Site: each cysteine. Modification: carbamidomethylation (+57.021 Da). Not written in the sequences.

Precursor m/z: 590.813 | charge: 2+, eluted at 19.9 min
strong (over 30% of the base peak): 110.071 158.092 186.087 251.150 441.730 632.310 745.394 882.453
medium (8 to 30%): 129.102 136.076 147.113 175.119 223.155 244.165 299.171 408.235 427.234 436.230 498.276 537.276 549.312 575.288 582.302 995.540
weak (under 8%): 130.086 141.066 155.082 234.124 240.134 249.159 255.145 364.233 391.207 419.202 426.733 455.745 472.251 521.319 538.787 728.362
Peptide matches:
1. NALHLGSQANR: 0.99
Mods: none
Matched intensity: 81%
Protein match: Glucose-6-phosphate 1-dehydrogenase (G6PD, P11413)
Residues: 126-136
Species: Homo sapiens
Residues the ladder does not order: N1-A2, S7-N10
Fragment assignments:
* 175.119 = y1
* 575.288 = y5
* 632.310 = y6
* 745.394 = y7
* 882.453 = y8
* 441.730 = y8^2
* 995.540 = y9
* 498.276 = y9^2
* 186.087 = b2
* 299.171 = b3
* 436.230 = b4
* 549.312 = b5
* 728.362 = y7-17
* 419.202 = b4-17
* 158.092 = a2
* 408.235 = a4
* 521.319 = a5
* 582.302 = p-17^2
* 223.155 = int(LH-28)
* 251.150 = int(LH)
* 364.233 = int(LHL)
* 110.071 = imm(H)

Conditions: Source species: Homo sapiens. Conditions of this sample: run type: fraction series; strain: HCCLM3; material: cells; health: hepatocellular carcinoma; method: Q Exactive, data-dependent LC-MS/MS. Acquired with HCD fragmentation.